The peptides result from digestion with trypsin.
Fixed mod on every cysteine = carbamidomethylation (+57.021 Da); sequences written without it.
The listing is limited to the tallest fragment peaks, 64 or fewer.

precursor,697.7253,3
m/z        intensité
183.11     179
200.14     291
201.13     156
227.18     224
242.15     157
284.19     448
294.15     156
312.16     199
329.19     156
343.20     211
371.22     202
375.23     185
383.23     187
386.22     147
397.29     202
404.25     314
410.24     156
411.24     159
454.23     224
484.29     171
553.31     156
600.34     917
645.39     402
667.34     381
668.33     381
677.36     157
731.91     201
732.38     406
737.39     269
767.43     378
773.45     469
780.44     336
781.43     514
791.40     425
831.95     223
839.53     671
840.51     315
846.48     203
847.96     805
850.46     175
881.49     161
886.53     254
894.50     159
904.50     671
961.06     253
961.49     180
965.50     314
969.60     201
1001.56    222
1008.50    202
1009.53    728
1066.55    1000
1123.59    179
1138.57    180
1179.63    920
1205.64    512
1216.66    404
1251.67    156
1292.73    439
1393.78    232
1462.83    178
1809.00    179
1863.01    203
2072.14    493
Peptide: QVTVEAGILLTDLHPQLDK via the M+1 peak (moderate, 75%); alternatively GLILLIDHSQDIQLQSGLK (very weak, 15%)
Annotated peaks for the first candidate:
a2	200.14
int IL	227.18
int QL	242.15
int GIL	284.19
b3-NH3	312.16
b3	329.19
y3	375.23
int GILL	397.29
b4-H2O	410.24
int PQLD	454.23
y5	600.34
b7-H2O	667.34
b7-NH3	668.33
y13^2	731.91
y6	737.39
y14^2	767.43
b8-H2O	780.44
b8-NH3	781.43
y15^2	831.95
y7	850.46
y16^2	881.49
b9-NH3	894.50
y8	965.50
y9	1066.55
y10	1179.63
y11	1292.73
y13	1462.83
y17	1863.01